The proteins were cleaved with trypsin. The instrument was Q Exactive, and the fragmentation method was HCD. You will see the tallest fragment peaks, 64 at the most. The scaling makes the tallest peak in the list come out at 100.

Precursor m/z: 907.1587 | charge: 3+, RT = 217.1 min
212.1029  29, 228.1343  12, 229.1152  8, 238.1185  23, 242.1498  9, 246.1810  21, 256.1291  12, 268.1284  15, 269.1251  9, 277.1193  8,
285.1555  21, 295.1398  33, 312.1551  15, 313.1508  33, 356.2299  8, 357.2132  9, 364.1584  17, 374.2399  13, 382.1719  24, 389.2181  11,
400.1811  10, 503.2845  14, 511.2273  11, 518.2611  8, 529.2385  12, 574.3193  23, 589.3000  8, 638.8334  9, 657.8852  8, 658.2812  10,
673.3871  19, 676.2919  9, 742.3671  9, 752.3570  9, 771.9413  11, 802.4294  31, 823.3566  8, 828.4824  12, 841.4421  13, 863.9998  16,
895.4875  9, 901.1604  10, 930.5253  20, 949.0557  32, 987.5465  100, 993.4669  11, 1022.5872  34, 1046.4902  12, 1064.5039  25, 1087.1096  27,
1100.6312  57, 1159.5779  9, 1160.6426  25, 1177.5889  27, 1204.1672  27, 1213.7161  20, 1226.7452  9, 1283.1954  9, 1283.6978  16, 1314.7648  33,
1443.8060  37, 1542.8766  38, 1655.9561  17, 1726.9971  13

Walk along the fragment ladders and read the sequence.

The precursor appears at m/z 907.1587 with charge 3+; its neutral mass is 2718.454 Da.

The y ladder begins at 19.018 (water plus a proton) and is read from the C-terminus:
y2 246.1810: +227.1632 = a gap that may be K + V (this step gives no order)
y3 374.2399: +128.0589 = Q
y4 503.2845: +129.0446 = E
y5 574.3193: +71.0348 = A
y6 673.3871: +99.0678 = V
y7 802.4294: +129.0423 = E
y8 930.5253: +128.0959 = K
y9 987.5465: +57.0212 = G
y10 1100.6312: +113.0847 = L/I
y11 1213.7161: +113.0849 = L/I
y12 1314.7648: +101.0487 = T
y13 1443.8060: +129.0412 = E
y14 1542.8766: +99.0706 = V
y15 1655.9561: +113.0795 = L/I
y16 1726.9971: +71.0410 = A
MH+ minus the last y ion: 992.46 = a gap that this step does not resolve

In the b series, reading runs from the N-terminus and begins at a proton (1.007):
b? 212.1029: +211.0956 = a gap that may be N + P (this step gives no order)
b? 313.1508: +101.0479 = T
b? 400.1811: +87.0303 = S
b? 676.2919: +276.1108 = a gap that may be E + F (this step gives no order)
b? 823.3566: +147.0647 = F
b? 993.4669: +170.1103 = a gap that may be A + V, or G + L/I (this step gives no order)
b? 1064.5039: +71.0370 = A
b? 1177.5889: +113.0850 = L/I

Combined: [gap 211.0956]TS[gap 276.1108]F[gap 170.1103]ALVETLLGKEVAEQ[gap 227.1632]. These steps give only the mass of each gap. L stands for leucine or isoleucine, which have the same mass.

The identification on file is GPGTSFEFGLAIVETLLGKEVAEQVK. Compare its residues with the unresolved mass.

GPG accounts for the 211.0956 gap (calc. 211.096).
FE accounts for the 276.1108 gap (calc. 276.111).
GL accounts for the 170.1103 gap (calc. 170.106).
VK accounts for the 227.1632 gap (calc. 227.163).
Peptide mass: 2718.448 Da (calculated).

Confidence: very strong, 99%
Annotation:
  987.5465 y9+
  1100.6312 y10+
  1542.8766 y14+
  1443.8060 y13+
  1022.5872 y19++
  313.1508 b4+
  1314.7648 y12+
  295.1398 b4-H2O+
  949.0557 y18++
  802.4294 y7+
  212.1029 b3+
  1204.1672 y22++
  1177.5889 b12+
  1087.1096 y20++
  1160.6426 y21++
  1064.5039 b11+
  382.1719 b5-H2O+
  574.3193 y5+
  238.1185 internal-PGT-H2O
  285.1555 a4+
  246.1810 y2+
  930.5253 y8+
  1213.7161 y11+
  673.3871 y6+
  1655.9561 y15+
  863.9998 y16++
  1283.6978 y24++ M+1
  503.2845 y4+
  374.2399 y3+
  1726.9971 y16+
  228.1343 internal-QV
  256.1291 internal-PGT
  529.2385 b6-H2O+
  1046.4902 b11-H2O+
  828.4824 y15++
  993.4669 b10+
  771.9413 y14++
  389.2181 internal-FGLA
  658.2812 b7-H2O+
  400.1811 b5+
  901.1604 precursor-H2O+++
  676.2919 b7+
  242.1498 internal-GLA
  1283.1954 y24++
  1159.5779 b12-H2O+
  357.2132 y3-NH3+
  657.8852 y12++
  823.3566 b8+
  277.1193 internal-FE
  356.2299 y3-H2O+